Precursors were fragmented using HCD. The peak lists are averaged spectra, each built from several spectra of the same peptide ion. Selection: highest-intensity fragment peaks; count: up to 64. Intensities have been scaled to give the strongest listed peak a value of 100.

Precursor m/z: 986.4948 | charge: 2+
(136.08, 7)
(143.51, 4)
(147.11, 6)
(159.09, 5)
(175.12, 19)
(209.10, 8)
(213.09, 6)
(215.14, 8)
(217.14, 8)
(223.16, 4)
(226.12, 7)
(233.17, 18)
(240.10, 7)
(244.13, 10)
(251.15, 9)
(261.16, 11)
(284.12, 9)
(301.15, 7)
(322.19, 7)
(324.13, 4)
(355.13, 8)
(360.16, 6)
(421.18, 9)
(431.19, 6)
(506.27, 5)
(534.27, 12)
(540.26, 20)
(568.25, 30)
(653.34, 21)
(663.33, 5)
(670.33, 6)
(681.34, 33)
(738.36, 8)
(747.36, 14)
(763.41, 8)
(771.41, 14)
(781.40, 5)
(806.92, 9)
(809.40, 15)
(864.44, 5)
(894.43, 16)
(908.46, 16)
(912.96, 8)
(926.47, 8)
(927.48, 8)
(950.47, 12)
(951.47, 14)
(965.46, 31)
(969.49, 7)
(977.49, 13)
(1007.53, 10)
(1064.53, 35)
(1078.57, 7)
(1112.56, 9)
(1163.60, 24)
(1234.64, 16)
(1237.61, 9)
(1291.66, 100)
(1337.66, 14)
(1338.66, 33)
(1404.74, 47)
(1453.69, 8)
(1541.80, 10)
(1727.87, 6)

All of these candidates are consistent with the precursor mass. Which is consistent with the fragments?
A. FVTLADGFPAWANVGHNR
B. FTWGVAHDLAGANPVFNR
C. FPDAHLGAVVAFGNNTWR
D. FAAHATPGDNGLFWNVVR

Candidate C. For the b and y ions, the match counts are 3 for A, 2 for B, 24 for C and 2 for D.

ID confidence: 0.99
Peaks accounted for: 159.09 imm(W), 175.12 y1, 209.10 internal AH, 213.09 internal PD, 217.14 a2, 223.16 internal HL-CO, 251.15 internal HL, 284.12 internal PDA, 322.19 internal AHL, 324.13 internal DAH, 360.16 b3, 421.18 internal PDAH, 431.19 b4, 534.27 internal PDAHL, 540.26 a5, 568.25 b5, 653.34 a6, 663.33 b6-H2O, 681.34 b6, 738.36 b7, 747.36 y6, 771.41 y14++, 781.40 a8, 806.92 y15++, 809.40 b8, 864.44 y16++, 894.43 y7, 908.46 b9, 912.96 y17++, 965.46 y8, 977.49 precursor-H2O++, 1007.53 b10, 1064.53 y9, 1078.57 b11, 1163.60 y10, 1234.64 y11, 1291.66 y12, 1404.74 y13, 1541.80 y14, 1727.87 y16